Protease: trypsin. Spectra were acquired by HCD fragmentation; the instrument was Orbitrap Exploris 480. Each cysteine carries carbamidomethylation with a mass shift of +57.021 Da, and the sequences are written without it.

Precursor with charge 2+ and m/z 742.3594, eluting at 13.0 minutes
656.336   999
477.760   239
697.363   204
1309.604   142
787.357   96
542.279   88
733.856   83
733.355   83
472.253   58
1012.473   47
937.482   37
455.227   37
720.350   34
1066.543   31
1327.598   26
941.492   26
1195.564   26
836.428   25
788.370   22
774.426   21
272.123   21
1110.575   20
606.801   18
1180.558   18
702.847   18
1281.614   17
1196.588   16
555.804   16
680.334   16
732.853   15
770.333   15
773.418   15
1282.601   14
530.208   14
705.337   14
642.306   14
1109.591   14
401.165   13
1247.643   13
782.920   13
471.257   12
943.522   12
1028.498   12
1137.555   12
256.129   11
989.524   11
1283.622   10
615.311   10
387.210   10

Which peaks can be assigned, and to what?
272.123 (b3+) | 401.165 (b4+) | 455.227 (y4-NH3+) | 472.253 (y4+) | 477.760 (y9++) | 530.208 (b5+) | 542.279 (y10++) | 606.801 (y11++) | 656.336 (y12++) | 680.334 (y7-NH3+) | 697.363 (y7+) | 705.337 (y13-NH3++) | 733.355 (parent-H2O++) | 733.856 (parent-NH3++) | 770.333 (b7-NH3+) | 787.357 (b7+) | 836.428 (y8-NH3+) | 937.482 (y9-NH3+) | 1012.473 (b10+) | 1180.558 (b12+) | 1195.564 (y11-NH3+) | 1281.614 (a13+) | 1309.604 (b13+)

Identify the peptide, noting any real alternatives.
GDVEETRPGAPAER [99%]